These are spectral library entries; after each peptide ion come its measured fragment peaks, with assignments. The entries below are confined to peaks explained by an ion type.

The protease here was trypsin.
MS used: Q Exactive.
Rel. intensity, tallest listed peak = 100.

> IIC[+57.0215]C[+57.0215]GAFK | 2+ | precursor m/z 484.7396
742.2960  100 "y6"
199.1807  89 "a2"
378.0898  69 "C[+57.0215]C[+57.0215]G internal"
129.1023  53 "y1-H2O"
855.3804  48 "y7"
120.0813  41 "immonium F"
449.1276  37 "C[+57.0215]C[+57.0215]GA internal"
147.1129  37 "y1"
422.2410  34 "y4"
133.0434  32 "immonium C(cam)"
289.0966  31 "C[+57.0215]GA internal"
582.2709  18 "y5"
294.1817  16 "y2"
130.0868  14 "y1-NH3"
227.1769  12 "b2"
321.0694  12 "C[+57.0215]C[+57.0215] internal"
365.2177  7 "y3"
218.0593  6 "C[+57.0215]G internal"
Reliability: 99%

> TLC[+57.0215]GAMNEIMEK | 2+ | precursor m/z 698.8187
187.1445  100 "a2"
133.0433  36 "immonium C(cam)"
289.0968  20 "C[+57.0215]GA internal"
407.1956  17 "y3"
1022.4602  16 "y9"
215.1390  14 "b2"
218.0595  12 "C[+57.0215]G internal"
129.1022  11 "y1-H2O"
147.1126  11 "y1"
1182.4961  10 "y10"
763.3656  10 "y6"
894.3984  9 "y7"
520.2798  8 "y4"
258.1445  8 "y2-H2O"
276.1557  8 "y2"
130.0865  7 "y1-NH3"
375.1306  6 "MNE internal"
244.0942  6 "NE internal"
357.1737  6 "NEI internal"
104.0531  5 "immonium M"
488.2150  5 "MNEI internal"
649.3183  4 "y5"
246.0908  4 "MN internal"
102.0553  4 "immonium E"
190.0649  3 "C[+57.0215]G-CO internal"
226.0832  2 "NE-H2O internal"
746.3357  2 "y6-NH3"
420.1339  2 "C[+57.0215]GAM internal"
1165.4639  2 "y10-NH3"
260.1063  2 "GAM internal"
Reliability: 99%

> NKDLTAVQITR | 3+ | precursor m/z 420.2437
517.3110  100 "y4"
175.1196  84 "y1"
389.2515  62 "y3"
500.2834  44 "y4-NH3"
616.3799  31 "y5"
276.1678  29 "y2"
499.2989  28 "y4-H2O"
197.1291  26 "LT-H2O internal"
259.1406  23 "y2-NH3"
101.0717  22 "immonium Q"
158.0925  22 "y1-NH3"
143.1185  16 "AV-CO internal"
214.1557  15 "QI-CO internal"
226.1194  14 "b2-NH3"
643.3400  14 "b6"
358.1723  11 "b3"
215.1393  10 "LT internal"
228.1350  10 "VQ internal"
687.4153  10 "y6"
112.0872  9 "immonium R-NH3"
554.2904  8 "b5-H2O"
625.3264  7 "b6-H2O"
187.1450  6 "LT-CO internal"
242.1502  4 "QI internal"
471.2567  4 "b4"
299.1716  4 "AVQ internal"
200.1400  4 "VQ-CO internal"
171.1126  4 "AV internal"
Reliability: 98%

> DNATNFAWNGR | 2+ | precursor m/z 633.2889
230.0775  100 "b2"
603.3018  67 "y5"
864.4139  61 "y7"
532.2633  59 "y4"
965.4590  53 "y8"
750.3689  50 "y6"
1036.5006  24 "y9"
346.1840  22 "y3"
847.3848  18 "y7-NH3"
301.1122  17 "b3"
212.0670  17 "b2-H2O"
202.0830  16 "a2"
175.1196  16 "y1"
232.1411  15 "y2"
213.0512  14 "b2-NH3"
120.0814  12 "immonium F"
329.1577  12 "y3-NH3"
158.0923  11 "y1-NH3"
216.0982  10 "TN internal"
262.1189  8 "NF internal"
515.2345  8 "y4-NH3"
948.4355  7 "y8-NH3"
258.1237  6 "AW internal"
333.1566  6 "NFA internal"
385.1366  6 "b4-NH3"
586.2737  6 "y5-NH3"
173.0923  5 "AT internal"
283.1042  5 "b3-H2O"
284.0884  5 "b3-NH3"
112.0874  5 "immonium R-NH3"
384.1518  5 "b4-H2O"
234.1244  4 "NF-CO internal"
363.1670  4 "TNF internal"
155.0815  4 "AT-H2O internal"
215.1149  4 "y2-NH3"
Reliability: 99%